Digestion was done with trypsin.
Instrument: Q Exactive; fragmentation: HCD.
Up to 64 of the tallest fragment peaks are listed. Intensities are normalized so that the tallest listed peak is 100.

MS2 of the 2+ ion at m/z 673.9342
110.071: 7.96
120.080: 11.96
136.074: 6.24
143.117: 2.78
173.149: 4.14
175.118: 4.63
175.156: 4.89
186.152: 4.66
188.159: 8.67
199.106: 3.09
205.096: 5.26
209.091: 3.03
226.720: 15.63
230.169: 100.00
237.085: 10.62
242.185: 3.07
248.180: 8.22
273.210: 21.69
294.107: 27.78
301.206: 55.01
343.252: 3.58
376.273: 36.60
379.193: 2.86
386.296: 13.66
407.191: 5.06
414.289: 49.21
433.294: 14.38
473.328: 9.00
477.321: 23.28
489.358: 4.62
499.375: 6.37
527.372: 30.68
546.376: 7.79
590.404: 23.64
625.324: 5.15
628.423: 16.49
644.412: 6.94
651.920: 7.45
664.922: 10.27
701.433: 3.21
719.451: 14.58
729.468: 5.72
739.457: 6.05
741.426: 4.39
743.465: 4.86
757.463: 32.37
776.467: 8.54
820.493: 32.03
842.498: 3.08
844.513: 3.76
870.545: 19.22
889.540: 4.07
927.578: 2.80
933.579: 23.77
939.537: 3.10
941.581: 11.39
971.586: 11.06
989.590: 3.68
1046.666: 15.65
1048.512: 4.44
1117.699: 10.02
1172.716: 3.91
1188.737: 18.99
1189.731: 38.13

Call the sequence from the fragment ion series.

Precursor: m/z 673.9342; charge: 2+; neutral mass: 1345.854 Da.

From a start of water plus a proton (19.018), the y ions read from the C-terminal end:
y1 376.273: +357.255 = K(+229.16)
y2 477.321: +101.048 = T
y3 590.404: +113.083 = L/I
y4 719.451: +129.047 = E
y5 820.493: +101.042 = T
y6 933.579: +113.086 = L/I
y7 1046.666: +113.087 = L/I
How far from the last y ion to MH+? 300.20 = A with the terminal +229.16

The b series goes from the N-terminus, and its starting value is a proton (1.007):
b1 301.206: +300.199 = A with the terminal +229.16
b2 414.289: +113.083 = L/I
b3 527.372: +113.083 = L/I
b4 628.423: +101.051 = T
b5 757.463: +129.040 = E
b6 870.545: +113.082 = L/I
b7 971.586: +101.041 = T
MH+ - H2O - last b ion: 357.26 = K(+229.16)

The matched peptide is [TMT6plex]-ALLTELTK[TMT6plex], calculated mass 1345.859 Da. Caveat: nothing in these steps tells L from I.

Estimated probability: 99%
Ion assignments:
230.169 → intact tag
273.210 → a1
301.206 → b1
376.273 → y1
386.296 → a2
414.289 → b2
477.321 → y2
499.375 → a3
527.372 → b3
590.404 → y3
628.423 → b4
664.922 → precursor-H2O(2+)
701.433 → y4-H2O
719.451 → y4
729.468 → a5
739.457 → b5-H2O
757.463 → b5
820.493 → y5
870.545 → b6
933.579 → y6
971.586 → b7
1046.666 → y7